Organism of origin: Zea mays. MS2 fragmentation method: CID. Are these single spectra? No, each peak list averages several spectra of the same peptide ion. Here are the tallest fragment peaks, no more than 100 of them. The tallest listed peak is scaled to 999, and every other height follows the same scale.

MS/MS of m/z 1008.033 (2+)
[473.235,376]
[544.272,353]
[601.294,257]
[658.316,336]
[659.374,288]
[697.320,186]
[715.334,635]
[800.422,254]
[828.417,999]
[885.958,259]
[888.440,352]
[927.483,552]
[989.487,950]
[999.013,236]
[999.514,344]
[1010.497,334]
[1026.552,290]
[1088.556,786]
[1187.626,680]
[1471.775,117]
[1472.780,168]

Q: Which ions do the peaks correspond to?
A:
659.374,y6+
888.440,y8+
989.487,y9+
1088.556,y10+
1187.626,y11+
1471.775,y15+
885.958,y18++
473.235,b4+
544.272,b5+
601.294,b6+
658.316,b7+
715.334,b8+
828.417,b9+
927.483,b10+
1026.552,b11+
697.320,b8-H2O+
800.422,a9+
999.013,precursor-H2O++
999.514,precursor-NH3++
1472.780,y15+ isotope

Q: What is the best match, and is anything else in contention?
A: MLLDAGGGIVVTNDGNSILR [secure, 99%]

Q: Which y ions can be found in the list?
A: y6, y8, y9, y10, y11, y15 and y18.

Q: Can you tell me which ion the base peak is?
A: For m/z 828.417, the assignment is b9+: the first 9 residues (MLLDAGGGI), charge 1+.